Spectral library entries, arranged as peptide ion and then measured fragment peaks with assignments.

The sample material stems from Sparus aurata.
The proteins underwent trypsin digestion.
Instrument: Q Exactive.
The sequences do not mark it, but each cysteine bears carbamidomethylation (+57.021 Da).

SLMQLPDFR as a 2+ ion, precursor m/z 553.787
84.081:12%
86.097:100% imm. L/I
87.358:13%
92.487:18%
104.053:36% imm. M
114.547:11%
120.081:47% imm. F
136.075:16%
144.403:12%
144.408:10%
149.074:13%
165.060:11%
173.128:46% a2
174.356:12%
175.119:26% y1
179.105:11%
182.588:12%
196.556:12%
201.123:28% b2
213.118:11%
219.274:11%
245.804:11%
258.575:11%
260.106:18% MQ internal
268.854:13%
322.186:76% y2
355.716:11%
379.926:12%
415.427:11%
497.989:11%
529.753:14%
534.267:17% y4
647.347:26% y5
651.284:14%
674.274:17%
775.404:18% y6
786.239:15%
1052.997:14%
Estimated probability: 99%